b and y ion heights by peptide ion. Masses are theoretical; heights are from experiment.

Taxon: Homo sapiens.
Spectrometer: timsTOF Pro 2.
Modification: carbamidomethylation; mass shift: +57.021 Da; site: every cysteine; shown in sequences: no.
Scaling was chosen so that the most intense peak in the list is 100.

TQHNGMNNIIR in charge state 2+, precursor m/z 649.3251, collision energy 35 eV
288.20 100 [y2] / 760.41 47 [y6] / 817.43 88 [y7] / 931.48 87 [y8] / 1068.54 12 [y9]
1123.53 65 [b10]

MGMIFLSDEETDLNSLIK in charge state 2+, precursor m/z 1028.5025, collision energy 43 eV
320.11 100 [b3] / 433.19 41 [b4] / 574.36 25 [y5] / 580.26 86 [b5] / 693.35 26 [b6]
780.38 10 [b7] / 802.47 24 [y7] / 903.51 53 [y8] / 1032.56 22 [y9] / 1153.49 59 [b10]
1161.60 69 [y10] / 1276.63 74 [y11] / 1363.66 41 [y12] / 1476.74 51 [y13] / 1623.81 68 [y14]

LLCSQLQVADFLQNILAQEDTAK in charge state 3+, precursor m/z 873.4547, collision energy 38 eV
227.18 68 [b2] / 319.20 100 [y3] / 387.21 85 [b3] / 563.27 71 [y5] / 602.30 34 [b5]
615.82 36 [y11 2+] / 672.36 70 [y12 2+] / 691.33 45 [y6] / 715.38 38 [b6] / 745.90 19 [y13 2+]
762.36 37 [y7] / 843.44 38 [b7] / 875.45 57 [y8] / 942.51 67 [b8] / 988.53 43 [y9]
1013.54 7 [b9] / 1102.57 16 [y10] / 1128.57 40 [b10] / 1196.59 35 [y21 2+] / 1230.63 33 [y11]
1275.64 29 [b11] / 1388.72 67 [b12] / 1516.78 19 [b13]

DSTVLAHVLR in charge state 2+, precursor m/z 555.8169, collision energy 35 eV
304.11 39 [b3] / 387.27 49 [y3] / 403.18 86 [b4] / 524.33 100 [y4] / 595.37 52 [y5]
708.45 91 [y6] / 807.52 72 [y7] / 908.57 37 [y8]